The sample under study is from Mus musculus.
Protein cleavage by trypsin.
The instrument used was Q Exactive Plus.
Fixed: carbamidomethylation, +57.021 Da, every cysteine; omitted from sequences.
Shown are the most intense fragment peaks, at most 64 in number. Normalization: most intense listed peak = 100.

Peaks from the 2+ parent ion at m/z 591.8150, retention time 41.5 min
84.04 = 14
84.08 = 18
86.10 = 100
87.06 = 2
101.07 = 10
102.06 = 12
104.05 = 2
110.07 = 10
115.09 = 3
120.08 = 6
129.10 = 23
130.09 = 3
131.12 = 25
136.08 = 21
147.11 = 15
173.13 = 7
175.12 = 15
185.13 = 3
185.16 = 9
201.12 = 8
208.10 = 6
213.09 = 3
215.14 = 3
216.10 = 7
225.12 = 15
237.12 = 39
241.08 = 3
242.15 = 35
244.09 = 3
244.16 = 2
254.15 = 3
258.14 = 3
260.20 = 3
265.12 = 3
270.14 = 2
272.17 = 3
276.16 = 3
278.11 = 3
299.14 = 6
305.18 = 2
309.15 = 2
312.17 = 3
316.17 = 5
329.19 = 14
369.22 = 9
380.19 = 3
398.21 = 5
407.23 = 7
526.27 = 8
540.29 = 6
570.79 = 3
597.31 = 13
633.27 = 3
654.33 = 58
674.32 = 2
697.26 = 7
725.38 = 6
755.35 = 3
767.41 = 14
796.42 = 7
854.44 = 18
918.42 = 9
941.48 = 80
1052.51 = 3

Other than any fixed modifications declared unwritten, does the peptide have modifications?
Nope.

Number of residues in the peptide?
Number of residues: 12.

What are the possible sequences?
IQSSIGGPNPGR
Match probability: 0.99

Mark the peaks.
84.04 (imm Q-NH3), 86.10 (imm L/I), 87.06 (imm N), 101.07 (imm Q), 173.13 (int. SI-CO), 175.12 (y1), 201.12 (int. SI), 216.10 (int. QS), 225.12 (b2-NH3), 242.15 (b2), 258.14 (int. SIG), 309.15 (int. PNP), 312.17 (y3-NH3), 329.19 (y3), 398.21 (b4-H2O), 526.27 (y11-H2O++), 540.29 (y5), 597.31 (y6), 654.33 (y7), 767.41 (y8), 941.48 (y10), 1052.51 (y11-NH3)

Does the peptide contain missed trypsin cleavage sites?
Missed sites: 0.